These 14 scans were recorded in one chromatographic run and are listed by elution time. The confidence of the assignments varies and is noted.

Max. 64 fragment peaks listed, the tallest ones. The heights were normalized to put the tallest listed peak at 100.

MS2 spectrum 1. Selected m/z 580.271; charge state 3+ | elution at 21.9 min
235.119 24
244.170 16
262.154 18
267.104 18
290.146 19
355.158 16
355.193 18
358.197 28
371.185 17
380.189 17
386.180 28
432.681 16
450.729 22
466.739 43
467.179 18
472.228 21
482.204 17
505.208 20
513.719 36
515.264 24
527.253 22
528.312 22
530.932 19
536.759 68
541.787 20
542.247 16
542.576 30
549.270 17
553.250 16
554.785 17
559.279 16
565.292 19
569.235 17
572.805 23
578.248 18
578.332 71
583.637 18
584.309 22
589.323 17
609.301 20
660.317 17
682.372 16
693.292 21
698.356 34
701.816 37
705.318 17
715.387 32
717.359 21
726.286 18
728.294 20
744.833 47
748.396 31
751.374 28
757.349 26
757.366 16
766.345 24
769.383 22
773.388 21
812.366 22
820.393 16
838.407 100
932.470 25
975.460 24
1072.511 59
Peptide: no peptide assigned

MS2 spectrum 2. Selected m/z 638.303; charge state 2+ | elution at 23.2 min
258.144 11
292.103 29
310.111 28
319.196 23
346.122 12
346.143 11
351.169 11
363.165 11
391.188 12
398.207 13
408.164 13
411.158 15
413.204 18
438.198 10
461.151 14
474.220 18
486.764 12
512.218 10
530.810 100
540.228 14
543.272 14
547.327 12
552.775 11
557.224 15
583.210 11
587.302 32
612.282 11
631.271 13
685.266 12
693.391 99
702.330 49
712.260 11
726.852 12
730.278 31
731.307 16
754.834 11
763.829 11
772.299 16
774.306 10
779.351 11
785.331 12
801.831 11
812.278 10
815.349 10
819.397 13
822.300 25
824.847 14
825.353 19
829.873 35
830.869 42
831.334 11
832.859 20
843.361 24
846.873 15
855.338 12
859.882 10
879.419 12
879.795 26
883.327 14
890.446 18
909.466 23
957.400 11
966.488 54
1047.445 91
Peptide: GDHGSEFLNTAK
Estimated probability: 0.99
Bonds covered: 6 of 11
Peak annotations: b_3-H2O at 292.103, b_3 at 310.111, y_3 at 319.196, y_10-H2O++ at 543.272, b_6 at 583.210, y_6 at 693.391, b_7 at 730.278, b_8-H2O at 825.353, b_8 at 843.361, y_8 at 909.466, b_9 at 957.400, y_9 at 966.488

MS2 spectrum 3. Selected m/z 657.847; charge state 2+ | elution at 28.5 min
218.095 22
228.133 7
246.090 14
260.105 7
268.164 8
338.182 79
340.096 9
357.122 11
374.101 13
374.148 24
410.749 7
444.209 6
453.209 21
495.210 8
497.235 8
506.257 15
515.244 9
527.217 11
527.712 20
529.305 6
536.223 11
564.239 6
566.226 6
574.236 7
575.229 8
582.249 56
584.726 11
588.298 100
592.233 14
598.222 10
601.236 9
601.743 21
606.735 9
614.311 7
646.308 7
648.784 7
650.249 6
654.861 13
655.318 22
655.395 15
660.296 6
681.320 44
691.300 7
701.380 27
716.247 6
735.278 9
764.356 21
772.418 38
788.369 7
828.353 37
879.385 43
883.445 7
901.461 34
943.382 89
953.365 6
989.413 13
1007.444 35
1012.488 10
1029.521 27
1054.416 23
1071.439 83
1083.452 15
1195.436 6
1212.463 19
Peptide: VSVQEAIPQSEK
Estimated probability: 0.90
Bonds covered: 5 of 11
Peak annotations: b_3-H2O at 268.164, int(SVQE) at 444.209, y_9-H2O++ at 506.257, y_5 at 588.298, b_6 at 614.311, y_6 at 701.380, y_7 at 772.418, y_8-H2O at 883.445, y_8 at 901.461, y_9-NH3 at 1012.488, y_9 at 1029.521

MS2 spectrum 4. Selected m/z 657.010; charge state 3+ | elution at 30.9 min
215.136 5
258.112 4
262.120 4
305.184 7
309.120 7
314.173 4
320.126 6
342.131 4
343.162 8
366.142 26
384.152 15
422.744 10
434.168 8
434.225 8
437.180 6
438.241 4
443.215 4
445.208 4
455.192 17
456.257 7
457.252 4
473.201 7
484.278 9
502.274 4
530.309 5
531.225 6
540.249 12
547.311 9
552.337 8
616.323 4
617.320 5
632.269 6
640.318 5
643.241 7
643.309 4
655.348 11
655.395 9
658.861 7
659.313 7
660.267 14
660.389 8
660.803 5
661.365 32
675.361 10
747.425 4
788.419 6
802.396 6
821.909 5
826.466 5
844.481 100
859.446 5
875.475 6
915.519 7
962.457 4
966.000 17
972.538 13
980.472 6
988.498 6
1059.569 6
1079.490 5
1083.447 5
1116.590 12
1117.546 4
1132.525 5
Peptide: EIVHVESGELSIQRPM(+15.99)K selected as M+1
Estimated probability: 0.50
Other candidates: another sequence or form - 0.50
Peak annotations: a_2 at 215.136, y_7++ at 438.241, y_4 at 547.311, y_5 at 675.361, y_7 at 875.475, b_9-H2O at 962.457, b_9 at 980.472

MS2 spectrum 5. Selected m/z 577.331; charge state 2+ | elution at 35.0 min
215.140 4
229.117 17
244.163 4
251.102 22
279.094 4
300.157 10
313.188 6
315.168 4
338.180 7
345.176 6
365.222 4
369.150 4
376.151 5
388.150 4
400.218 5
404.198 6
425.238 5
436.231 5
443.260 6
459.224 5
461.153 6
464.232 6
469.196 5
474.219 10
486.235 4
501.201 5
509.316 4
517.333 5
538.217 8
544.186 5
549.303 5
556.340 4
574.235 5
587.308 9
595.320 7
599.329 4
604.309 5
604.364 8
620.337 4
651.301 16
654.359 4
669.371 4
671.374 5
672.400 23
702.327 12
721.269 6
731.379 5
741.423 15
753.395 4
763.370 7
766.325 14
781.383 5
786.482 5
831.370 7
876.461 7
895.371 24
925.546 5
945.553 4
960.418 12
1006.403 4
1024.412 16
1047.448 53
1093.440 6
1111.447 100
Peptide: IDAIHSGSLLK
Estimated probability: 0.90
Bonds covered: 6 of 10
Peak annotations: b_2 at 229.117, b_3 at 300.157, y_5 at 517.333, y_6 at 604.364, y_7 at 741.423, b_8-H2O at 763.370, b_8 at 781.383, b_9-H2O at 876.461, y_9 at 925.546

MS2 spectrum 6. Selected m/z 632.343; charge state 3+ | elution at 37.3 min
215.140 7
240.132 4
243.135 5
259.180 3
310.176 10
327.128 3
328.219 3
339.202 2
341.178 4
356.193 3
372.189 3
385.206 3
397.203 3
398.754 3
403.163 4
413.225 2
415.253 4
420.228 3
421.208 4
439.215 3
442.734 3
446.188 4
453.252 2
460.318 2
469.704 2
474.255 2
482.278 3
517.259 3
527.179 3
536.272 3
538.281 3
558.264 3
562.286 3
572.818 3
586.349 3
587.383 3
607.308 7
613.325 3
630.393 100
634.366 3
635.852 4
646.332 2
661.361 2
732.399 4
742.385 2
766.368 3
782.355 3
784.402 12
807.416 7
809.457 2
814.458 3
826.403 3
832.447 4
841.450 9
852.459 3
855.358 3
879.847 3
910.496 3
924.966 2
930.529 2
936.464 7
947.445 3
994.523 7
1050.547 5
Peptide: TIISGTAEKPM(+15.99)IVVEYK
Estimated probability: 0.90
Bonds covered: 7 of 16 | Taxon: Arabidopsis thaliana
Peak annotations: b_2 at 215.140, y_2 at 310.176, b_3 at 328.219, b_4 at 415.253, y_3-H2O at 421.208, y_3 at 439.215, b_9-NH3++ at 442.734, y_4 at 538.281, y_14++ at 784.402, y_15-NH3++ at 832.447, y_8-CH4SO at 930.529, y_8 at 994.523

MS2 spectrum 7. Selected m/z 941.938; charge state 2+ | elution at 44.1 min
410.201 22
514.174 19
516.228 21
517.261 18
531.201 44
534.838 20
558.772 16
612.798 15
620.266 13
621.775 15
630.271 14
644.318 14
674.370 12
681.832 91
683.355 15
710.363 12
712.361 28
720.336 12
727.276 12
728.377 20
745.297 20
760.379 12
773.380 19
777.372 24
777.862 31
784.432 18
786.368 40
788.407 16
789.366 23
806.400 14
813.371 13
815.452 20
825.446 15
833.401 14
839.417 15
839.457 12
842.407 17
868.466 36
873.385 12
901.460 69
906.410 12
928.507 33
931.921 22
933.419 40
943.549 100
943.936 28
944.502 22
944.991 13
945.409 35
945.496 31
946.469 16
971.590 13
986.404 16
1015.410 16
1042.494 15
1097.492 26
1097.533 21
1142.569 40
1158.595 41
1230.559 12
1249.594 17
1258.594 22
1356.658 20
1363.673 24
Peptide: AEYAVDHNN(+0.98)GTGALFFR
Estimated probability: 0.30
Other candidates: another sequence or form - 0.70
Peak annotations: y_14++ at 760.379, y_8 at 868.466, y_16++ at 906.410, precursor-NH3++ at 933.419, b_9 at 1015.410, y_10 at 1097.533

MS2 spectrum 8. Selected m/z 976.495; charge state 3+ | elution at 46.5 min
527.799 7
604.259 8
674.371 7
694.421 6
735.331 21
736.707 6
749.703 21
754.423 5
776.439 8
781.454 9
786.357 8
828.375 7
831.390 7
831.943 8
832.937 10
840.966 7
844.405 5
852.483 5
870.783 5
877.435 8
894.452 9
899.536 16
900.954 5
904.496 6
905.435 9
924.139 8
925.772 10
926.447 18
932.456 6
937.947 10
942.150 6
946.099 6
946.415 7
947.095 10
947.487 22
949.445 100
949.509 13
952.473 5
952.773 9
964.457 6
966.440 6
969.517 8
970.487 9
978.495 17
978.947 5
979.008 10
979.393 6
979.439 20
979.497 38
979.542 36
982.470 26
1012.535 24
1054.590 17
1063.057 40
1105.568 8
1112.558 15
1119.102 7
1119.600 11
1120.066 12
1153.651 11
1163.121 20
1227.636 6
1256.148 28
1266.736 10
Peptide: SASATGESLTSEQQNGLLVTTASPHSLLK
Estimated probability: 0.90
Bonds covered: 10 of 28
Peak annotations: y_10++ at 527.799, b_7 at 604.259, y_6 at 694.421, y_7 at 781.454, b_9-H2O at 786.357, y_8 at 852.483, b_10 at 905.435, y_28+++ at 947.487, precursor-H2O+++ at 970.487, y_10 at 1054.590, y_21++ at 1119.102, y_21++ iso1 at 1119.600, y_11 at 1153.651, y_12 at 1266.736

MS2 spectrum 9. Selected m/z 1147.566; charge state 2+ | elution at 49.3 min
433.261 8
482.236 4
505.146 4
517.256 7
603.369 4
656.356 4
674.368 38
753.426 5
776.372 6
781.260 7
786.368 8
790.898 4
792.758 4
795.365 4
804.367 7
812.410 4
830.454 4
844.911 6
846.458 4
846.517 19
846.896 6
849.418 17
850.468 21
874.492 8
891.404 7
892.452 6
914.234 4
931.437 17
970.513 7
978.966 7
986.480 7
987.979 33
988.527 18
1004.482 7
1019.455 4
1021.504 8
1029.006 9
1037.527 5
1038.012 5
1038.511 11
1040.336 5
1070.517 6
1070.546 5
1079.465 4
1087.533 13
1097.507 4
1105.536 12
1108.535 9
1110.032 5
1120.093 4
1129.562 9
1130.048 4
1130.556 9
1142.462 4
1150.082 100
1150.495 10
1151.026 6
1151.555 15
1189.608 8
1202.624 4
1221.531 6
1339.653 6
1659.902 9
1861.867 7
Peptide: VTSASATGESLTSEQQNGLLVTT
Estimated probability: 0.90
Bonds covered: 7 of 22
Peak annotations: y_4 at 433.261, b_6 at 517.256, y_6 at 603.369, a_9 at 776.372, b_9-H2O at 786.368, b_9 at 804.367, b_10 at 891.404, b_11-H2O at 986.480, b_11 at 1004.482, b_12-H2O at 1087.533, b_12 at 1105.536, y_11 at 1189.608, b_19 at 1861.867

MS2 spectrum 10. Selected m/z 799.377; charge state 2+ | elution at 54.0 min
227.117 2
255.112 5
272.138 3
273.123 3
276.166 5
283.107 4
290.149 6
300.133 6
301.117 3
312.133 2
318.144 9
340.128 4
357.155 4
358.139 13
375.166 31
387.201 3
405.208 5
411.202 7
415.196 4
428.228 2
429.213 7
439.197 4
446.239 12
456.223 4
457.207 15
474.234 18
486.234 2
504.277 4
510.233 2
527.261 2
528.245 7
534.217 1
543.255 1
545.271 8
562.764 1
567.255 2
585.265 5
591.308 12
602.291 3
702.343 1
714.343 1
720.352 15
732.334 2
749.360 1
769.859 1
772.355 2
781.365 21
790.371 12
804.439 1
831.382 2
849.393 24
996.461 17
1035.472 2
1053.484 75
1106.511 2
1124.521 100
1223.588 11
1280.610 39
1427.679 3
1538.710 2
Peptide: unknown

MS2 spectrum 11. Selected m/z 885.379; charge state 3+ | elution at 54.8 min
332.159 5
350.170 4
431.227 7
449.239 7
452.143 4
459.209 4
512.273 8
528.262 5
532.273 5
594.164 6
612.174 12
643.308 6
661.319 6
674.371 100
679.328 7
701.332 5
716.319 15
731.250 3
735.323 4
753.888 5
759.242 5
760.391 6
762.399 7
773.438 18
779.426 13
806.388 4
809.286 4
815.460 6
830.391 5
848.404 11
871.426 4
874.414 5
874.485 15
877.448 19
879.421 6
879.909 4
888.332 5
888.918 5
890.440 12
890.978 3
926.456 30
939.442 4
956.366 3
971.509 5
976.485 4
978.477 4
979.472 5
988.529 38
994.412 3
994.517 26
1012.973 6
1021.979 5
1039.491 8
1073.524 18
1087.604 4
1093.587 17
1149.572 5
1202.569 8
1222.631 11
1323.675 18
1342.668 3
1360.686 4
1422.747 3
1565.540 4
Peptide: VC(+47.98)NSC(+57.02)FEGDSFGTDVNTVPSTIEK
Estimated probability: 0.35
Other candidates: another sequence or form - 0.65
Peak annotations: b_4 at 452.143, int(PSTIE) at 528.262, b_5-H2O at 594.164, b_5 at 612.174, y_6 at 674.371, a_6 at 731.250, b_6 at 759.242, y_7 at 773.438, y_8 at 874.485, y_18-H2O++ at 939.442, y_9-NH3 at 971.509, y_9 at 988.529, y_19-H2O++ at 1012.973, y_19++ at 1021.979, y_10 at 1087.604, y_13 at 1360.686

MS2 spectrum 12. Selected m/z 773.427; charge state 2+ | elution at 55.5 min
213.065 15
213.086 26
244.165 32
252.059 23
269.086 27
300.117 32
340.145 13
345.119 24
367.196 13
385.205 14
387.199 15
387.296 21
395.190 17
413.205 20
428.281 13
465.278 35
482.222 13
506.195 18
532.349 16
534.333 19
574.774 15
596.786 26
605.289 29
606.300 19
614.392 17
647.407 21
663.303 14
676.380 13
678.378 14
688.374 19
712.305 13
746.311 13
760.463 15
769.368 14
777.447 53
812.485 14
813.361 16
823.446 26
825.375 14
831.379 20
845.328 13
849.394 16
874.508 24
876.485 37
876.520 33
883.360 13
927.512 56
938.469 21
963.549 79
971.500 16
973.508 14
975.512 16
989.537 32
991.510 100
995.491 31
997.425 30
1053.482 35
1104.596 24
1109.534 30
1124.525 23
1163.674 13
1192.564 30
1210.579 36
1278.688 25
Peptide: GLPDSISVYSVALPK
Estimated probability: 0.99
Bonds covered: 9 of 14
Peak annotations: y_2 at 244.165, y_4 at 428.281, y_6 at 614.392, y_13++ at 688.374, y_7 at 777.447, y_8 at 876.520, y_9 at 963.549, y_11 at 1163.674, y_12 at 1278.688

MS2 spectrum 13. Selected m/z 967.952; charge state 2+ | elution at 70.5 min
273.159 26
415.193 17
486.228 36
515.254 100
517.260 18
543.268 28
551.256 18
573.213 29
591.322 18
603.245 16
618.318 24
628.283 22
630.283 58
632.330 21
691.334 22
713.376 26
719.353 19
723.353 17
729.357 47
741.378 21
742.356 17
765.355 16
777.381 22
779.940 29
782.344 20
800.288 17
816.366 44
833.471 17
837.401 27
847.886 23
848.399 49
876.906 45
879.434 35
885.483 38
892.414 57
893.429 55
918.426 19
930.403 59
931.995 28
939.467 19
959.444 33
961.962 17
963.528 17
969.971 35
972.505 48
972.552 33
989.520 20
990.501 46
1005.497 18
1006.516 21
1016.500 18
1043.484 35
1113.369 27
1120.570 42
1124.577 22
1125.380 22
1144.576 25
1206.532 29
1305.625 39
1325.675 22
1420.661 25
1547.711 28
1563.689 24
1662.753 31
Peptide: (+26.02)-VFVNDQYLNWDPENR
Estimated probability: 0.80
Other candidates: another sequence or form - 0.20
Peak annotations: b_2 at 273.159, y_4 at 515.254, y_5 at 630.283, b_6 at 729.357, y_12++ at 782.344, y_6 at 816.366, b_7 at 892.414, y_7 at 930.403, precursor-NH3++ at 959.444, b_8 at 1005.497, y_8 at 1043.484, y_9 at 1206.532, b_10 at 1305.625, b_11 at 1420.661, y_12 at 1563.689, y_13 at 1662.753

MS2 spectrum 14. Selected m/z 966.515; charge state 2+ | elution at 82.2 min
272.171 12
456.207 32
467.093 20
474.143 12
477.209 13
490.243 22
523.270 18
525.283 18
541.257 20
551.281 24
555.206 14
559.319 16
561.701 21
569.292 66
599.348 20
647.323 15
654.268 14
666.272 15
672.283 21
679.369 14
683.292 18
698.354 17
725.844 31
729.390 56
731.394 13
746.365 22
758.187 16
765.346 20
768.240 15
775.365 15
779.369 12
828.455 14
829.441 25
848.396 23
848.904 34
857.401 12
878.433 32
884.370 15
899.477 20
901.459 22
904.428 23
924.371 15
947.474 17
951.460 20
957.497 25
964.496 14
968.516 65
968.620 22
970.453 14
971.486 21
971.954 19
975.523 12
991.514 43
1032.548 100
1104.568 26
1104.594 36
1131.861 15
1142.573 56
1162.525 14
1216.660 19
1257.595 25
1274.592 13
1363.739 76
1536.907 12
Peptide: (+42.01)-EGINIFLAGFVPTENLR
Estimated probability: 0.90
Bonds covered: 8 of 16 | Taxon: Arabidopsis thaliana
Peak annotations: b_4 at 456.207, b_5-H2O at 551.281, b_5 at 569.292, b_6-H2O at 698.354, y_6 at 729.390, y_7 at 828.455, b_7 at 829.441, b_9 at 957.497, y_8 at 975.523, y_9 at 1032.548, b_10 at 1104.568, y_11 at 1216.660, y_12 at 1363.739

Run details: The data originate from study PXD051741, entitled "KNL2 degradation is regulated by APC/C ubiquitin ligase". The specimen is from Arabidopsis thaliana. Enzyme: trypsin. Mass spectrometer: maXis.